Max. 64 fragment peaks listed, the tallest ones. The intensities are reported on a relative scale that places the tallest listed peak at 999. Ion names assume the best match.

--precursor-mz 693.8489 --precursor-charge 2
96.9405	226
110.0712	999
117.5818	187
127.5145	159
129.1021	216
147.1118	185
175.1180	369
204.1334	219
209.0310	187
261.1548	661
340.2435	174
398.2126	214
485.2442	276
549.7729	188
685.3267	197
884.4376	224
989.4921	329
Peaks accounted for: 147.1118 is y1+ +K, 204.1334 is y2+ +G, 261.1548 is y3+ +G, 398.2126 is y4+ +H, 485.2442 is y5+ +S, 989.4921 is b9+, 129.1021 is y1-H2O+, 884.4376 is b8-H2O+, 110.0712 is imm. H
Sequences that fit:
1) IDRDTSTISHGGK	90%
Modified residues: none | Molecular formula: C56H95N19O22 | Theoretical neutral mass: 1385.6899 Da | Intensity explained: 66% | Precursor neutral mass: 1385.683 Da

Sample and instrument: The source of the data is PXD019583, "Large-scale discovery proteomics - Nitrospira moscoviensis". Organism(s): Nitrospira moscoviensis. Recorded for this sample: run type: fraction series; strain: M-1; genome: NZ_CP011801.1; material: cells; medium: NOB mineral salts medium with nitrite; setting: membrane bioreactor, steady state; extract: soluble protein fraction, high pH reversed-phase fractionated; fraction: high pH fraction 2. The digestion used trypsin. The spectra were recorded on Q Exactive.